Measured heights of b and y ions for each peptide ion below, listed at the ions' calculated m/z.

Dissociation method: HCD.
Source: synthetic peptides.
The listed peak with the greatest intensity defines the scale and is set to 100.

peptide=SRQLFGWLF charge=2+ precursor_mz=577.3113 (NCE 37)
166.086=50 [y(1)]
244.140=8 [b(2)]
279.170=21 [y(2)]
372.199=8 [b(3)]
438.230=3 [b(7)^2]
485.283=16 [b(4)]
494.772=3 [b(8)^2]
632.352=26 [b(5)]
689.373=81 [b(6)]
875.452=100 [b(7)]
988.536=13 [b(8)]

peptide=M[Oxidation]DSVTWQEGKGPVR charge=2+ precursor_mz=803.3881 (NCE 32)
175.119=12 [y(1)]
263.070=53 [b(2)]
350.102=27 [b(3)]
371.240=8 [y(3)]
428.262=39 [y(4)]
435.743=2 [y(8)^2]
449.170=5 [b(4)]
528.783=7 [y(9)^2]
550.218=7 [b(5)]
556.357=6 [y(5)]
579.307=21 [y(10)^2]
613.378=39 [y(6)]
628.841=7 [y(11)^2]
672.357=31 [y(12)^2]
729.870=4 [y(13)^2]
742.421=37 [y(7)]
870.479=54 [y(8)]
1056.558=69 [y(9)]
1157.606=100 [y(10)]
1256.675=18 [y(11)]
1343.707=13 [y(12)]
1458.734=4 [y(13)]

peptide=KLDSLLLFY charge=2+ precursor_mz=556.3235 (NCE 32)
182.081=78 [y(1)]
242.186=2 [b(2)]
329.150=57 [y(2)]
357.213=6 [b(3)]
444.245=2 [b(4)]
557.329=17 [b(5)]
670.413=64 [b(6)]
783.497=100 [b(7)]
930.566=27 [b(8)]

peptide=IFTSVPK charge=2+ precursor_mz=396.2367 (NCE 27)
147.113=4 [y(1)]
244.166=100 [y(2)]
261.160=13 [b(2)]
339.695=1 [y(6)^2]
343.234=5 [y(3)]
430.266=6 [y(4)]
531.314=56 [y(5)]
678.382=36 [y(6)]

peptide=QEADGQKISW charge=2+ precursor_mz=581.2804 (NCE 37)
205.097=100 [y(1)]
258.108=22 [b(2)]
292.129=86 [y(2)]
329.146=8 [b(3)]
479.235=3 [b(9)^2]
501.194=13 [b(5)]
533.308=22 [y(4)]
629.253=5 [b(6)]
718.388=13 [y(6)]
757.348=3 [b(7)]
833.415=6 [y(7)]
870.432=4 [b(8)]
904.452=7 [y(8)]
957.464=3 [b(9)]
1033.495=2 [y(9)]

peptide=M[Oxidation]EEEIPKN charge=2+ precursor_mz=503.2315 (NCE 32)
133.061=14 [y(1)]
261.156=13 [y(2)]
277.085=23 [b(2)]
358.208=100 [y(3)]
406.128=14 [b(3)]
471.293=10 [y(4)]
535.170=41 [b(4)]
600.335=7 [y(5)]
648.255=6 [b(5)]
729.378=17 [y(6)]
858.420=8 [y(7)]

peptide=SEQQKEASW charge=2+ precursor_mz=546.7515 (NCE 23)
205.097=93 [y(1)]
217.082=55 [b(2)]
292.129=80 [y(2)]
345.140=20 [b(3)]
363.166=7 [y(3)]
401.190=3 [b(7)^2]
438.714=71 [y(7)^2]
444.707=9 [b(8)^2]
473.199=17 [b(4)]
492.209=7 [y(4)]
503.235=7 [y(8)^2]
601.294=6 [b(5)]
620.304=32 [y(5)]
730.337=17 [b(6)]
748.362=43 [y(6)]
801.374=74 [b(7)]
876.421=57 [y(7)]
888.406=100 [b(8)]